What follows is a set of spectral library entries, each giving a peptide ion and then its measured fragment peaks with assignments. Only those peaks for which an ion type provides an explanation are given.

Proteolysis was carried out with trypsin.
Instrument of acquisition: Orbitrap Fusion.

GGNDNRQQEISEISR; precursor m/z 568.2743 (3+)
175.118  14.4 "y1"
375.234  14.5 "y3"
491.707  10.7 "b9-NH3²⁺"
500.219  10.5 "b9²⁺"
504.276  17.8 "y4"
591.309  100.0 "y5"
671.840  11.5 "y11-NH3²⁺"
680.349  18.3 "y11²⁺"
704.394  33.7 "y6"
729.350  9.0 "y12-NH3²⁺"
737.868  19.0 "y12²⁺"
794.890  7.6 "y13²⁺"
833.435  22.2 "y7"
982.394  8.5 "b9-NH3"
999.422  15.5 "b9"
How sure: very strong

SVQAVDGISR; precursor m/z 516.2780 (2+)
101.070  20.0 "imm(Q)"
129.112  10.4 "imm(R)"
159.111  100.0 "a2"
175.117  23.5 "y1"
187.106  40.6 "b2"
262.147  20.7 "y2"
315.165  21.6 "b3"
386.202  23.0 "b4"
414.219  96.3 "y8-H2O²⁺"
423.221  14.0 "y8²⁺"
432.253  41.7 "y4"
547.278  60.2 "y5"
646.346  53.0 "y6"
717.381  69.2 "y7"
828.416  24.4 "y8-NH3"
845.438  49.7 "y8"
How sure: very strong

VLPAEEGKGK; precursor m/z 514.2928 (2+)
129.102  6.2 "y1-H2O"
141.102  2.8 "int(PA-CO)"
147.113  1.1 "y1"
169.097  4.9 "int(PA)"
185.164  26.8 "a2"
186.124  1.0 "y2-H2O"
204.134  1.4 "y2"
213.159  11.3 "b2"
298.139  1.6 "int(PAE)"
389.250  2.9 "y4"
399.210  9.2 "y8-H2O²⁺"
408.216  100.0 "y8²⁺"
427.182  1.1 "int(PAEE)"
464.758  4.9 "y9²⁺"
518.292  2.8 "y5"
612.296  3.9 "int(PAEEGK)"
629.321  2.0 "y6-H2O"
647.334  7.5 "y6"
718.369  7.7 "y7"
797.406  1.3 "y8-H2O"
815.422  32.9 "y8"
How sure: very strong